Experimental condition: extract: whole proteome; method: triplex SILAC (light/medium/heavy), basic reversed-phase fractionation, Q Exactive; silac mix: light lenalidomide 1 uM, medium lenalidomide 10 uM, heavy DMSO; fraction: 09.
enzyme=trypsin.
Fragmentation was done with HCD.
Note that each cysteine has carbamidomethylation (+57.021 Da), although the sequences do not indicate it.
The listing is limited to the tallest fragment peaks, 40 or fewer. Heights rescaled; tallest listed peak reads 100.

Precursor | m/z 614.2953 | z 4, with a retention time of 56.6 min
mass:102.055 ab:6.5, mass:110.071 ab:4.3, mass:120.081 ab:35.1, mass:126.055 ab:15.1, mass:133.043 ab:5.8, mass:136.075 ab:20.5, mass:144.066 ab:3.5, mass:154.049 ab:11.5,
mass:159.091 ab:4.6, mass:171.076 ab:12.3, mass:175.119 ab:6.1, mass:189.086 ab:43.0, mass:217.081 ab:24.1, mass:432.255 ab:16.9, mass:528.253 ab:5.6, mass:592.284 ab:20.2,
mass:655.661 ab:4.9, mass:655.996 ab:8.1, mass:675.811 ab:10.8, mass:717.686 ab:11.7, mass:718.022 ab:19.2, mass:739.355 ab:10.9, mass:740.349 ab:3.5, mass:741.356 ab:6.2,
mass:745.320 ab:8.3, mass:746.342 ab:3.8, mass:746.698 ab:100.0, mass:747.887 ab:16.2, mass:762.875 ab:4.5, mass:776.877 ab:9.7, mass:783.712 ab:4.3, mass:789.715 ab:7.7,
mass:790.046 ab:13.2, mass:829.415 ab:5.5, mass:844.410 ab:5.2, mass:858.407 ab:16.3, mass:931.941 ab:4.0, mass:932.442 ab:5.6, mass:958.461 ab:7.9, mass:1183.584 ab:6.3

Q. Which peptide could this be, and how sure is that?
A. SESWERGEPGRPALYFCGSIR
Confidence: almost certain, 98%

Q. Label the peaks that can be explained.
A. 746.698 is y19^3+, 189.086 is a2, 120.081 is imm F, 217.081 is b2, 136.075 is imm Y, 592.284 is y5, 718.022 is y18^3+ isotope, 432.255 is y4, 858.407 is b15^2+, 790.046 is y20^3+ isotope, 717.686 is y18^3+, 739.355 is y6, 675.811 is b12-18^2+, 776.877 is b14^2+, 655.996 is y17^3+ isotope, 789.715 is y20^3+, 102.055 is imm E, 1183.584 is y10, 175.119 is y1, 133.043 is imm C(cam), 932.442 is b16^2+ isotope, 655.661 is y17^3+, 159.091 is imm W, 931.941 is b16^2+

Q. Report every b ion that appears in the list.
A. b2, b14, b15 and b16.

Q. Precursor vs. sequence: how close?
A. The error is -1.0 ppm relative to the theoretical m/z of 614.2959.